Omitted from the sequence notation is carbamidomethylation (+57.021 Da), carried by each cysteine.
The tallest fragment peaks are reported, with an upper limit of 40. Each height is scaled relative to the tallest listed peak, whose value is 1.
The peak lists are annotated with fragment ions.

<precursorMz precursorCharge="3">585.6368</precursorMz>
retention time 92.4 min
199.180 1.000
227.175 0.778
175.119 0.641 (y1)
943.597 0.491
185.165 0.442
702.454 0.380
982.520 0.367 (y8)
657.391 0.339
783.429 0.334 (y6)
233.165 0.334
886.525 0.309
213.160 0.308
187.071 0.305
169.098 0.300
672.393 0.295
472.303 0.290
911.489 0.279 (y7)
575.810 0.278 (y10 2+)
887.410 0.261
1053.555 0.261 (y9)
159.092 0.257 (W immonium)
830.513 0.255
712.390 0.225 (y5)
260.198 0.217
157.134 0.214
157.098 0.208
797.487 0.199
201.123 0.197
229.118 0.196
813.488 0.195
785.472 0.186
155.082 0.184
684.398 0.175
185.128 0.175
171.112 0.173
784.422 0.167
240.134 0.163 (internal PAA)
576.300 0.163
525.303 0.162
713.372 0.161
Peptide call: AAFLDSPAAQATLWHR (prob. 0.90)
Modifications: none
Molecular formula: C80H119N23O22
Error: -0.8 ppm
Matched intensity: 24%
Bond coverage: 7 of 15
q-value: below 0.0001
Organism: Cupriavidus metallidurans
Order not shown by the fragments: A1-S6, T12-H15

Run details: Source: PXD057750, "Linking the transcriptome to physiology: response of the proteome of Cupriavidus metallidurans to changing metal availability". The sample was prepared from Cupriavidus metallidurans CH34. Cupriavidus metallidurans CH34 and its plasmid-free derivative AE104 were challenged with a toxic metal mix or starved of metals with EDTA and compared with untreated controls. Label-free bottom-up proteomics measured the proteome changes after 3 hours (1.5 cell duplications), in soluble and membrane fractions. Experimental condition: medium: Tris-buffered mineral salt medium with sodium gluconate. Cleaved with trypsin. Instrument = Orbitrap Exploris 480; fragmentation = HCD.